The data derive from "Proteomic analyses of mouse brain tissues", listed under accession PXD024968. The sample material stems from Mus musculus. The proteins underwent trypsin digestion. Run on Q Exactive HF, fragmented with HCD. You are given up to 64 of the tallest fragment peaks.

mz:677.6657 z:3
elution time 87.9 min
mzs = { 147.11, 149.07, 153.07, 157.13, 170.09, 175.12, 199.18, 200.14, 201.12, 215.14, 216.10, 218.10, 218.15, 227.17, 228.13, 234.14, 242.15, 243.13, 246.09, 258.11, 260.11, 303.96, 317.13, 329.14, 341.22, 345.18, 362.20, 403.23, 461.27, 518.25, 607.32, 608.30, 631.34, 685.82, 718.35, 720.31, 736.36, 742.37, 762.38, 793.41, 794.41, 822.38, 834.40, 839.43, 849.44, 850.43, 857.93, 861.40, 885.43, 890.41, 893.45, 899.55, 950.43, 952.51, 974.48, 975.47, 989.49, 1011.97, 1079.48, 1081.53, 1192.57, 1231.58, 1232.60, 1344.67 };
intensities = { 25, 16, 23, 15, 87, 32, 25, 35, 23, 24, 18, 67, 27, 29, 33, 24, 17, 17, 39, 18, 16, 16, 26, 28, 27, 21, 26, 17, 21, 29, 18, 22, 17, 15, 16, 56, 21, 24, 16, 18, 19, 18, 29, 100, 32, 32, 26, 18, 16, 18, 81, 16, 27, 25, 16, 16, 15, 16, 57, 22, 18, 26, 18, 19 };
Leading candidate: NMAEQIIQEIYSQVQSK plus a sodium ion in place of a proton (+21.982 Da), site not determined
Confidence: 90%
Alternative assignments: none
Protein: Transketolase (Tkt, P40142); Neutral mass: 2029.975 Da
Assignments: 147.11 = y1, 234.14 = y2, 362.20 = y3, 461.27 = y4, 839.43 = y7, 952.51 = y8, 1231.58 = y10, 1344.67 = y11, 793.41 = y13^2, 857.93 = y14^2, 893.45 = y15^2, 246.09 = b2, 317.13 = b3, 1079.48 = b9, 1192.57 = b10, 345.18 = y3-NH3, 218.10 = a2, 329.14 = AEQ internal